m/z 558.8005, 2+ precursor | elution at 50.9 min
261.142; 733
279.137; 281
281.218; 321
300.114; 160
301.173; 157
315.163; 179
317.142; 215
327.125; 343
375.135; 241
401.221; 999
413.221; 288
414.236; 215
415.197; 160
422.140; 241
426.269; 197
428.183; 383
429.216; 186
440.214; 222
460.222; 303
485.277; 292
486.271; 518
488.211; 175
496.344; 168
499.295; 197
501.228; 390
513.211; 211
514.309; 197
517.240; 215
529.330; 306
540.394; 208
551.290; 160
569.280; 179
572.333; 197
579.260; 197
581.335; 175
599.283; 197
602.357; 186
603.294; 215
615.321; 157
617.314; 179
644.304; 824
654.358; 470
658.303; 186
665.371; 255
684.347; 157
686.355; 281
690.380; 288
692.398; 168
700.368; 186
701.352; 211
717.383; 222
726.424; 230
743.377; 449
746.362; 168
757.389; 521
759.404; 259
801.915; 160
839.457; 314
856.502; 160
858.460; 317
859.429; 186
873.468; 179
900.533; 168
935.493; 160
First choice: LVMGIADGVLE
P(correct): 0.99
Modified residues: none
Elemental formula: C49H85N11O16S
Calculated monoisotopic mass: 1115.5896 Da
Precursor error: -2.9 ppm
Intensity explained: 17%
Bonds covered: 5 of 10
Protein match: 3-hydroxydecanoyl-[acyl-carrier-protein] dehydratase (fabA, B8GVZ8)
Protein positions: 137-147
Specificity: one end was not made by the enzyme
Order not fixed by the main ion series: L1-G4, A6-D7, L10-E11
Ion assignments: [(261.142, "y2+"), (401.221, "b4+"), (514.309, "b5+"), (603.294, "y6+"), (700.368, "b7+"), (757.389, "b8+")]

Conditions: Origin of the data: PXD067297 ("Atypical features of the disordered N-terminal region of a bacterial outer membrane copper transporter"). Sample: Caulobacter vibrioides NA1000. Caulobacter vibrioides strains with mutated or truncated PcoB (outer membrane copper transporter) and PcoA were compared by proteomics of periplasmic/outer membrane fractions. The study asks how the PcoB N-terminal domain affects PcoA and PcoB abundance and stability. Experimental condition: strain: NA1000; medium: PYE. Proteins were proteolysed with trypsin. Spectra from timsTOF Pro.